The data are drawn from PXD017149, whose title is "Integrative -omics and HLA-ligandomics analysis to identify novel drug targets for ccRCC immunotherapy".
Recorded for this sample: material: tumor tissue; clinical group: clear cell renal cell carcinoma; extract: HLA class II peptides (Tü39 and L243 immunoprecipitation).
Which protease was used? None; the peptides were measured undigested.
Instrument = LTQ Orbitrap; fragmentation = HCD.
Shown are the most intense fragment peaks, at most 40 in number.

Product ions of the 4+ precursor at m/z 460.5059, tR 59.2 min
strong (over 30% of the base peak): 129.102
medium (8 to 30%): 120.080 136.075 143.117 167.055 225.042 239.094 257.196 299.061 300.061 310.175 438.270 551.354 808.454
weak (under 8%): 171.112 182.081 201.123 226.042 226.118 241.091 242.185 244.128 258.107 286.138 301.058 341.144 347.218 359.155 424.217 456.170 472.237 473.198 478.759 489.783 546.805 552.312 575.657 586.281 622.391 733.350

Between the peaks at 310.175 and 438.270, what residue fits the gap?
Here the gap is 128.095, a match for lysine (K) with its residue mass of 128.095.

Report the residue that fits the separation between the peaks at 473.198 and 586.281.
The residue matching the gap of 113.083 is leucine or isoleucine (L/I), residue mass 113.084.

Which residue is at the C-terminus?
Y (tyrosine).

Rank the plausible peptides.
{"NDKDLFKAVDAALKKY": 0.99}

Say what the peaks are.
Imm-F	120.080
Imm-Y	136.075
y2	310.175
y3	438.270
y4	551.354
y7	808.454
int. DKD	359.155
b4	473.198
int. AVD	286.138
y6²⁺	347.218
int. DAA	258.107
b5	586.281
b4-NH3	456.170
b3-NH3	341.144
y5	622.391
y1	182.081
y9²⁺	489.783
int. DKDL	472.237
b6	733.350
y15³⁺	575.657

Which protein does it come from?
Kininogen-1 (KNG1, P01042), residues 29 to 44.

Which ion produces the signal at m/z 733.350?
The annotation at m/z 733.350 is b6, which stands for the first 6 residues (NDKDLF), charge 1+.